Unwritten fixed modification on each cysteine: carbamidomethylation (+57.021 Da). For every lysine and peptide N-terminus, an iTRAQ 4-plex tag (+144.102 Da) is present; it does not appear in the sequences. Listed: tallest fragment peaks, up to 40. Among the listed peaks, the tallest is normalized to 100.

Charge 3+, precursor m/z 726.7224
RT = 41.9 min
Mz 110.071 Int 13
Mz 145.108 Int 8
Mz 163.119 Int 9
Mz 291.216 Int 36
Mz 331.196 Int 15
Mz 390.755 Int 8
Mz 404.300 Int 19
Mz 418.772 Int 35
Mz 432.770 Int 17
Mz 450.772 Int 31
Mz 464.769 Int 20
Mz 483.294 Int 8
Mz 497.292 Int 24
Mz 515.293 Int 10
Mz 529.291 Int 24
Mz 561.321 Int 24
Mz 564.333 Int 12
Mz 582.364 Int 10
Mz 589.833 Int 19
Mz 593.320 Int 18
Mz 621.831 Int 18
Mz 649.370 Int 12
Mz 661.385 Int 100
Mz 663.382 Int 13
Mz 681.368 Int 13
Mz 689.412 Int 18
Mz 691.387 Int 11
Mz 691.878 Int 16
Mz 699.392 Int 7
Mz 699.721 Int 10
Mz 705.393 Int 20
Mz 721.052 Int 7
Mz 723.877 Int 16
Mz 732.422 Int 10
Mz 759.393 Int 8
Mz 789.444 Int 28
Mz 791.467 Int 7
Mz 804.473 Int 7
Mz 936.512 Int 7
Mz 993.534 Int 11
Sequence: KM[Oxidation]GLGHEQGFGAPCLK - high
Elemental formula: C87[13C]9H156N25[15N]3O25S2
Calculated mass: 2177.1451 Da
Mass error: +0.1 ppm
Intensity explained: 55%
Cleavages seen: 10 of 15
From protein: Testin (TES, Q9UGI8)
Species: Homo sapiens
Precursor neutral mass: 2177.145 Da
Residues the ladder does not order: K1-G5, P13-C14
Peak labels: H immonium = 110.071; whole tag = 145.108; y1 = 291.216; y4++ = 331.196; y2 = 404.300; b6++ = 464.769; b7++ = 529.291; b8++ = 593.320; b9++ = 621.831; y4 = 661.385; prec-CH4SO+++ = 705.393; prec-NH3+++ = 721.052; b11++ = 723.877; y5 = 732.422; b12++ = 759.393; y6 = 789.444; b5 = 791.467; y7 = 936.512; y8 = 993.534

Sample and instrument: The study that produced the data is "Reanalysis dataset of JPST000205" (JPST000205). Sample source (organism): Homo sapiens. Quantitative proteomics comparing a metastatic clone of the colorectal cancer cell line HCT116 with its non-metastatic parent clone. Samples were iTRAQ 4-plex labelled (metastatic: 116/117. Conditions of this sample: strain: HCT116; material: cells; health: colorectal cancer; itraq mix: metastatic clone (116, 117) vs non-metastatic parent clone (114, 115). Protease used: trypsin. Analysis was carried out on LTQ Orbitrap Velos.